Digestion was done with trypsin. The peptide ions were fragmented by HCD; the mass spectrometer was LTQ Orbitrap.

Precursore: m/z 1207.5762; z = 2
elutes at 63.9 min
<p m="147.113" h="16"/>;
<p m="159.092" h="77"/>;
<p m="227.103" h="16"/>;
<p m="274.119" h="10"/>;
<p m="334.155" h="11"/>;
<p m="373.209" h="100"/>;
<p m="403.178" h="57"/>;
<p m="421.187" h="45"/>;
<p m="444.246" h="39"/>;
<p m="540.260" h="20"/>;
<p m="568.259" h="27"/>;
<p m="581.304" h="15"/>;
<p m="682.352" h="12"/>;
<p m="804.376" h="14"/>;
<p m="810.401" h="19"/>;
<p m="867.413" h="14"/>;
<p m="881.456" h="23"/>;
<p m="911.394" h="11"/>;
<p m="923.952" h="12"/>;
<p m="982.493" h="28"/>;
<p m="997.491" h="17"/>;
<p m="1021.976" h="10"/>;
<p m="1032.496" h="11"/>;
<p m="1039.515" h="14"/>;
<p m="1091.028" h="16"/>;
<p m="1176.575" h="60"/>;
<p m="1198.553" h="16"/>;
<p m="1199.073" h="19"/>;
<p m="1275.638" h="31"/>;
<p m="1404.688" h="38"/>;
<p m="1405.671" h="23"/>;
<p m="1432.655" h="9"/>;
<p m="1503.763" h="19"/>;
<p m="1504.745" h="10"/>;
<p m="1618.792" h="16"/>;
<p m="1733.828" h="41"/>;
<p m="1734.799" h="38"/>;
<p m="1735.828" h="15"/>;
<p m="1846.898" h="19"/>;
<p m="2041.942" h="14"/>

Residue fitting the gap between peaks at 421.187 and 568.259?
Observed difference: 147.072. Matching residue: phenylalanine (F). Residue mass: 147.068.

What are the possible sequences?
FSWFIDDVEVH(cam)TAQTHAPEK
How sure: fairly high, 90%

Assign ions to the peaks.
147.11,y1
373.21,y3
444.25,y4
581.30,y5
682.35,y6
881.46,y8
982.49,y9
1176.58,y10
1275.64,y11
1404.69,y12
1503.76,y13
1618.79,y14
1733.83,y15
867.41,y15++
1846.90,y16
923.95,y16++
997.49,y17++
421.19,b3
568.26,b4
911.39,b7
1432.66,b11
2041.94,b17
403.18,b3-H2O
540.26,a4
1199.07,precursor-NH3++
227.10,internal-PE
274.12,internal-SW
334.16,internal-WF
159.09,Imm-W

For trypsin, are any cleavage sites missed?
No site was missed.